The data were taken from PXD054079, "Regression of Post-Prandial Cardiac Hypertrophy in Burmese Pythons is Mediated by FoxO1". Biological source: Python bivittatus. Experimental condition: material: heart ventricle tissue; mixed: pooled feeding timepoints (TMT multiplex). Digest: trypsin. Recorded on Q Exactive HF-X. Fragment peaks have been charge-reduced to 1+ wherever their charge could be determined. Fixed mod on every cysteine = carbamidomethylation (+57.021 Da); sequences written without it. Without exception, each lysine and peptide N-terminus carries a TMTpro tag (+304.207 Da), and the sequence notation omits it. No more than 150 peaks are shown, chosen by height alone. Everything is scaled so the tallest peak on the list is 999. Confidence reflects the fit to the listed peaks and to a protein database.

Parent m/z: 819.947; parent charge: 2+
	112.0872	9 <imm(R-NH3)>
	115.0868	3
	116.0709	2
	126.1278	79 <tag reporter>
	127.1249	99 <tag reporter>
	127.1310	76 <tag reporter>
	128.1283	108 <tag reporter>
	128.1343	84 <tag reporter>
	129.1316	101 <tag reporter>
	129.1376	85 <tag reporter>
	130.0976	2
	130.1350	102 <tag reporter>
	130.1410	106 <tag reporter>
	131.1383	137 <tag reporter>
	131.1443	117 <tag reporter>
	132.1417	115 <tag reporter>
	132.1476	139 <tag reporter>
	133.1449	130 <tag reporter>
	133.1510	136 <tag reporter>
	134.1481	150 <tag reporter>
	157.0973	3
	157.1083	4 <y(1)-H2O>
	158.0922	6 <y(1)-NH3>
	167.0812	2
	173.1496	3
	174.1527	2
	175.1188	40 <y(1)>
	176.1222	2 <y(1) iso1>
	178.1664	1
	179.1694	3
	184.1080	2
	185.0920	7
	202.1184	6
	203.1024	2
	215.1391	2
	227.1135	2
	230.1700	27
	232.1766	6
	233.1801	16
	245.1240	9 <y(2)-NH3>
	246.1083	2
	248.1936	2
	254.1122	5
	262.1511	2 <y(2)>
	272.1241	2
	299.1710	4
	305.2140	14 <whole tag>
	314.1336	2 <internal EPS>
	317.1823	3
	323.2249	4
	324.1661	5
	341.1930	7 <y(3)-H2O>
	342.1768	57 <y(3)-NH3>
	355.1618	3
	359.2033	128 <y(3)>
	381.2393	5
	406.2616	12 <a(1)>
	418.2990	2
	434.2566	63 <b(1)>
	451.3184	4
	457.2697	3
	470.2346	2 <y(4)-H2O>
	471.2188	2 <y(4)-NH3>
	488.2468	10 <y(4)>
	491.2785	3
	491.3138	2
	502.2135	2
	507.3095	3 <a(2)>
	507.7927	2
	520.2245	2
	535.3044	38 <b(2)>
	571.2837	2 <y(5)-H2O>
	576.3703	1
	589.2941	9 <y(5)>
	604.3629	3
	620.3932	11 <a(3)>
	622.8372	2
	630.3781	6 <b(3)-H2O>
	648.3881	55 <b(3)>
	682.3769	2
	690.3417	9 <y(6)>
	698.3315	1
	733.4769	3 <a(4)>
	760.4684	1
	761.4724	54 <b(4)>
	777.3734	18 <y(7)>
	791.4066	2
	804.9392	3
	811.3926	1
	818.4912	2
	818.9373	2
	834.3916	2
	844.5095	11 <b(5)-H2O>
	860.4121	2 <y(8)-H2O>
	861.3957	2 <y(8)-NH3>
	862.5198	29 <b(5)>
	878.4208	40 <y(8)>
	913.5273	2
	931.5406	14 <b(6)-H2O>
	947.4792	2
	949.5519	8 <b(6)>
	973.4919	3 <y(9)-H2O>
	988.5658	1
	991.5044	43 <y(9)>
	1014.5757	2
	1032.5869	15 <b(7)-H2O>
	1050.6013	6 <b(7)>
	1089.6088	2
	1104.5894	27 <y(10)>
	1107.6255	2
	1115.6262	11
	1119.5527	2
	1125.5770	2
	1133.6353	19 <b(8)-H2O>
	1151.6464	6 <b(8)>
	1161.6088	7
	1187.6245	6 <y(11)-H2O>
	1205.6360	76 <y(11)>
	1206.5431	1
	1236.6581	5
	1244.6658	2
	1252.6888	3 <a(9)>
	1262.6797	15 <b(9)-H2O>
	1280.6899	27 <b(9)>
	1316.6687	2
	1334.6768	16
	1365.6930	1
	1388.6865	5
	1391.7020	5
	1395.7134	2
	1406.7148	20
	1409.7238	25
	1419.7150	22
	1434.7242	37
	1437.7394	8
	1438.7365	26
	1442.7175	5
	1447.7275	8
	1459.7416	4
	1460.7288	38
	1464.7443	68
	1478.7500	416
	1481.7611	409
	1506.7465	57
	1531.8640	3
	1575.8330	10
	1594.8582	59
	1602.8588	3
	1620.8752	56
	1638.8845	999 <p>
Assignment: ETIITSTTEPSR - 99%
Mods: only the fixed ones | Share of listed intensity explained: 71% | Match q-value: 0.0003 | Protein match: Glucosidase 2 subunit beta (PRKCSH, A0A9F2MX64) | Residues: 492-503 | Organism: Python bivittatus